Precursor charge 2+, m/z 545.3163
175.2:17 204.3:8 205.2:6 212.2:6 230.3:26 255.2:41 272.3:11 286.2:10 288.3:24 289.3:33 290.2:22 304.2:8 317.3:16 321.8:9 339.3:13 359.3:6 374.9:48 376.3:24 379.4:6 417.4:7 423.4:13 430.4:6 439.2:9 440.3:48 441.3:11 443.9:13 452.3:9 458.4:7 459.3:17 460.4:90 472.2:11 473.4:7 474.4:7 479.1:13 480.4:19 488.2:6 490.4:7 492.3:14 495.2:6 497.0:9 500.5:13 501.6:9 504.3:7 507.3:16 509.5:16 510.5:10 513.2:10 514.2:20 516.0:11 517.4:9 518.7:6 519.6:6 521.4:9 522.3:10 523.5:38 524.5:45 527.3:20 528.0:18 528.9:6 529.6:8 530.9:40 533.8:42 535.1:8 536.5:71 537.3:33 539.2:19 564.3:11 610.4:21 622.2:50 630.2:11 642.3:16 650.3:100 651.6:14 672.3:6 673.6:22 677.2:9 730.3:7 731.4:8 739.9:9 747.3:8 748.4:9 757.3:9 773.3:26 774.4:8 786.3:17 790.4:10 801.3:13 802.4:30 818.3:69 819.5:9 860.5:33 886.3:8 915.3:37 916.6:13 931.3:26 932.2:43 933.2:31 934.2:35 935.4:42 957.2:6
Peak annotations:
175.2 → y1 +R
272.3 → y2 +P
440.3 → y4 +PA
610.4 → y6 +GI
773.3 → y7 +Y
650.3 → b4
747.3 → b5 +P
818.3 → b6 +A
915.3 → b7 +P
289.3 → a1
452.3 → a2
536.5 → prec-H2O++
441.3 → y4 iso1
774.4 → y7 iso1
819.5 → b6 iso1
Shortlist:
  (+229.16)-SYGIPAPR 0.99
Chemical formula: C47[13C]4H81N12[15N]O13 | Monoisotopic mass: 1088.6181 Da | Precursor error: -0.1 ppm | Backbone bonds with an ion: 6 of 7 | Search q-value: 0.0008 | Precursor neutral mass: 1088.618 Da | Stretches of unproven order: G3-I4

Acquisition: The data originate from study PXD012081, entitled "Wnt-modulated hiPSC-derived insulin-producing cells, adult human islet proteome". Sample from Homo sapiens. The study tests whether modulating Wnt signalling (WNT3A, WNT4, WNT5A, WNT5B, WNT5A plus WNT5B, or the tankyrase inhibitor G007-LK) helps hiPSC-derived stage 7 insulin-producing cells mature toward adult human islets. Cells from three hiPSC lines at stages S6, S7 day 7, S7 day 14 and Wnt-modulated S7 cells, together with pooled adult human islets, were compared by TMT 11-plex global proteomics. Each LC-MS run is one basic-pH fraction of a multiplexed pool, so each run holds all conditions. The sample: run type: fraction series; material: hiPSC-derived pancreatic endocrine cells and adult pancreatic islets (mixed in TMT pool); extract: basic pH reversed-phase peptide fraction. The protease used was trypsin. Tandem mass spectra were obtained on Orbitrap Fusion by means of CID fragmentation. Fragment m/z values are accurate only to about 0.5.